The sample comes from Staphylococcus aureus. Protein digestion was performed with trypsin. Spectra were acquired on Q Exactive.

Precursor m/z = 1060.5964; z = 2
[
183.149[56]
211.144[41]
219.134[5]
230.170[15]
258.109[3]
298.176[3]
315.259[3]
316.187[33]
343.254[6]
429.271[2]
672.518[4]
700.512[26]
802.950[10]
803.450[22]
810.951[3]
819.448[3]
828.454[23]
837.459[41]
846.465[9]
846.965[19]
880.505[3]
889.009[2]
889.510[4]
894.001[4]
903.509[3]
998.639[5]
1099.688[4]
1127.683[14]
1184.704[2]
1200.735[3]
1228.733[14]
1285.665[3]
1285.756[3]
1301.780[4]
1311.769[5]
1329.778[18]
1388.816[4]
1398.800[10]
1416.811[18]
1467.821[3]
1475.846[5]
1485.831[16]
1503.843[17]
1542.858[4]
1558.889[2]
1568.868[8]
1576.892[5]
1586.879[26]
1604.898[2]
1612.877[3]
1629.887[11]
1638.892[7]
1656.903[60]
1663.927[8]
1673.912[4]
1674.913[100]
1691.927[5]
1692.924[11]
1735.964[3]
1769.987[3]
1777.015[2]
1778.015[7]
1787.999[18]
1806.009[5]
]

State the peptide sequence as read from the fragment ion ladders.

The 2+ precursor ion, m/z 1060.5964, has neutral mass 2119.178 Da.

From a start of water plus a proton (19.018), the y ions read from the C-terminal end:
y2 219.134: +200.116 = a gap, perhaps L/I + S, or T + V
y3 316.187: +97.053 = P
y4 429.271: +113.084 = L/I
From the last y ion up to MH+: 1690.91 = residues left unassigned

b ions in order from the N-terminus, measured from a proton (1.007):
b1 343.254: +342.247 = L/I with the terminal +229.16
b2 700.512: +357.258 = K(+229.16)
b 998.639: +298.127 = residues left unassigned
b 1127.683: +129.044 = E
b 1228.733: +101.050 = T
b 1329.778: +101.045 = T
b 1416.811: +87.033 = S
b 1503.843: +87.032 = S
b 1604.898: +101.055 = T
b 1691.927: +87.029 = S

Together the steps give [TMT6plex]-LK[TMT6plex](298.127 Da)ETTSSTSLP(200.116 Da), with each open stretch written as its mass. L = Leu or Ile.

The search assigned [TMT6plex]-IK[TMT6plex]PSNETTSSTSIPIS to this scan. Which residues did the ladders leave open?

Gap 298.127 -> PSN (298.128)
Gap 200.116 -> IS (200.116)
Whole peptide: calculated 2119.178 Da, measured 2119.178.

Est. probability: 99%
Ions assigned: internal-IP-CO = 183.15; internal-IP = 211.14; y2 = 219.13; tag ion = 230.17; y3-H2O = 298.18; a1 = 315.26; y3 = 316.19; b1 = 343.25; y4 = 429.27; a2 = 672.52; b2 = 700.51; b11 2+ = 802.95; b12-H2O 2+ = 837.46; b12 2+ = 846.47; b13-H2O 2+ = 894.00; b5 = 998.64; a6 = 1099.69; b6 = 1127.68; a7 = 1200.74; b7 = 1228.73; a8 = 1301.78; b8-H2O = 1311.77; b8 = 1329.78; a9 = 1388.82; b9-H2O = 1398.80; b9 = 1416.81; a10 = 1475.85; b10-H2O = 1485.83; b10 = 1503.84; a11 = 1576.89; b11-H2O = 1586.88; b11 = 1604.90; a12 = 1663.93; b12-H2O = 1673.91; b12 = 1691.93